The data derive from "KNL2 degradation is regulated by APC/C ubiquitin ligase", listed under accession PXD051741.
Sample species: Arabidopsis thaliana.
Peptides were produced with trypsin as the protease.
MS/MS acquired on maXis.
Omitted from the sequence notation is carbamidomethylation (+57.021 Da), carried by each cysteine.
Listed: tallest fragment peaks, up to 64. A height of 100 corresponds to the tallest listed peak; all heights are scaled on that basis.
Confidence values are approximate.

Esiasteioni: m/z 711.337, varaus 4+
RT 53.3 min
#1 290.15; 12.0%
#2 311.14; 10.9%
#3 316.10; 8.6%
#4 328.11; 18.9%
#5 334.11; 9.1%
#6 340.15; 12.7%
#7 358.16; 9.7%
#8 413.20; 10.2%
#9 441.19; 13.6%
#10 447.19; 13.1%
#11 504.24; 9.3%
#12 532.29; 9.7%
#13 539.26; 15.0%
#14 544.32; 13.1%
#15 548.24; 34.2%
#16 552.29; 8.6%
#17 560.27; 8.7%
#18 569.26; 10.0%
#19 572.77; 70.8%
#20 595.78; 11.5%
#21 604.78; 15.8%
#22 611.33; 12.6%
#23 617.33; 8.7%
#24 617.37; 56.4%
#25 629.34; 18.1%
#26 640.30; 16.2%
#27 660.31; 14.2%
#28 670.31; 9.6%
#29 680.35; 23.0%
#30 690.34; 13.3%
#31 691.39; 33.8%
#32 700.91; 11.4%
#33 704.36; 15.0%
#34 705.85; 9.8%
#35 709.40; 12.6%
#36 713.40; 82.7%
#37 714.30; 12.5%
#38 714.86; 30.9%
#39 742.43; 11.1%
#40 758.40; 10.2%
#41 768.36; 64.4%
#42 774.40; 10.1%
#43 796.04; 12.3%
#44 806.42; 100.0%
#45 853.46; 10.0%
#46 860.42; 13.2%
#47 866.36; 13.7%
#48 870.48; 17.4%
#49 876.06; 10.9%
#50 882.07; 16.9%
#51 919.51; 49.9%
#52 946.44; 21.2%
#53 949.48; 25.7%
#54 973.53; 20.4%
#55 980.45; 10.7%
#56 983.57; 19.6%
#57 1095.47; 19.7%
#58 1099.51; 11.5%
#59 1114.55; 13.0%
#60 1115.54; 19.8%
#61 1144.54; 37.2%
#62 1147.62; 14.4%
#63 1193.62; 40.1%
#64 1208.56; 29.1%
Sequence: VVEEVENSYLVHDVEEM(ox)AHIVDDR (low)
Ion assignments: 290.15 y2+, 504.24 y4+, 617.33 y5+, 714.30 y12-NH3++, 796.04 y20+++, 882.07 y22+++
Further peaks fit a co-eluting peptide: LLGYENIPPYLK (2+, m/z 710.40): 617.37 y5+, 690.34 b6+, 973.53 y8+, 1193.62 y10+